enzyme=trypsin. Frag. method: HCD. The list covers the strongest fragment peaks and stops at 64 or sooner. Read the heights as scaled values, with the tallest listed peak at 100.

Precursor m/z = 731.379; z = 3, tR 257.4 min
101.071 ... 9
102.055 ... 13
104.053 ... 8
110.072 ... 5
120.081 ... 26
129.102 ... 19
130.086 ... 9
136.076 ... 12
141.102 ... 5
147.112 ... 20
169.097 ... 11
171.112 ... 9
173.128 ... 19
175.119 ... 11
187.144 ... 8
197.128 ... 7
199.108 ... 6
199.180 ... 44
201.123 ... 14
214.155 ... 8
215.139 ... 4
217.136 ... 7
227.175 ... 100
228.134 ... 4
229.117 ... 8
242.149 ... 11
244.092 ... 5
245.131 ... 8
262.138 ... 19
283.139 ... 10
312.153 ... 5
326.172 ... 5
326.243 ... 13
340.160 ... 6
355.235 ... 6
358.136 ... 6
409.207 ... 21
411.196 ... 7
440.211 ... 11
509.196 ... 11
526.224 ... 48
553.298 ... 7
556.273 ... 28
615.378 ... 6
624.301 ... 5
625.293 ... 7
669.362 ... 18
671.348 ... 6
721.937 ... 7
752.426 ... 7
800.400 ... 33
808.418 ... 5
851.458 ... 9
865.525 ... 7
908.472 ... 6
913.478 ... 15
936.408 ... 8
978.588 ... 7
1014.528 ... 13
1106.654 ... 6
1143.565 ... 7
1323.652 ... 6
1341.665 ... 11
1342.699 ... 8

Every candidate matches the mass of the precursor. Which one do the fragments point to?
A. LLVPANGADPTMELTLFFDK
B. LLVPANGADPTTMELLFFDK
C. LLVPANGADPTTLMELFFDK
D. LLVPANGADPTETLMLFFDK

Option D: LLVPANGADPTETLMLFFDK. Matched b and y ions per candidate: 11 for A, 11 for B, 11 for C and 13 for D.

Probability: 99%
Fragment matches:
102.055,imm E
104.053,imm M
120.081,imm F
129.102,y1-H2O
130.086,y1-NH3
141.102,internal PA-CO
147.112,y1
169.097,internal PA
171.112,internal PT-CO
187.144,internal TL-CO
197.128,internal VP
199.108,internal PT
199.180,a2
215.139,internal TL
217.136,internal LM-CO
227.175,b2
244.092,internal GAD
245.131,internal LM
262.138,y2
283.139,internal PAN
326.243,b3
340.160,internal PANG
358.136,internal NGAD
409.207,y3
411.196,internal PANGA
526.224,internal PANGAD
556.273,y4
669.362,y5
800.400,y6
851.458,b9
913.478,y7
1014.528,y8
1143.565,y9
1323.652,y11-H2O
1341.665,y11